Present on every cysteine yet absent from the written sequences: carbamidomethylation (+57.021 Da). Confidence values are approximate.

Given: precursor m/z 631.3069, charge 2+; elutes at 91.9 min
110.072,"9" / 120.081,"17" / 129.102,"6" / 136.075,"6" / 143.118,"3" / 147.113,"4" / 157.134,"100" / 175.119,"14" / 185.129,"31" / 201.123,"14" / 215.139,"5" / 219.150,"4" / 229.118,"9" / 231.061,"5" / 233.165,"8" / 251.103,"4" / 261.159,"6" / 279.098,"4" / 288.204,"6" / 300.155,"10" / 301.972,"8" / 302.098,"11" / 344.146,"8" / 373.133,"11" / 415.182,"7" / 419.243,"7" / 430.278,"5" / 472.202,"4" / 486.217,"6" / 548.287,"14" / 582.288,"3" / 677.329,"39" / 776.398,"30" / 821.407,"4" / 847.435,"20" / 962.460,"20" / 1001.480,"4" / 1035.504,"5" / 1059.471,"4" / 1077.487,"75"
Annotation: y1 = 175.119; y2 = 288.204; y3 = 419.243; y4 = 548.287; y5 = 677.329; y6 = 776.398; y7 = 847.435; y8 = 962.460; y9 = 1077.487; b2 = 185.129; b3 = 300.155; b4 = 415.182; b5 = 486.217; y9-18 = 1059.471; a2 = 157.134; int. ID-28 = 201.123; int. ID = 229.118; int. DD = 231.061; int. DDA = 302.098; int. IDD = 344.146
Candidate peptides:
- AIDDAVEEMLR - 99%
PTMs: none
Error: -2.2 ppm
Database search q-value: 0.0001
Precursor neutral mass: 1260.599 Da

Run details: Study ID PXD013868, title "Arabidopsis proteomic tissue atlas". The sample was taken from Arabidopsis thaliana. Atlas of the proteome and phosphoproteome of 30 tissues of Arabidopsis thaliana Col-0, with protein complex profiling by size-exclusion chromatography in leaf, flower and root, and a seed protein chase experiment with cycloheximide or MG132 over 8 to 24 h. Each sample was deeply fractionated offline, so runs are fractions of samples. The sample: strain: Columbia-0; genotype: wild type. Cleavage enzyme: trypsin. Note that the data were acquired on Q Exactive HF with HCD fragmentation.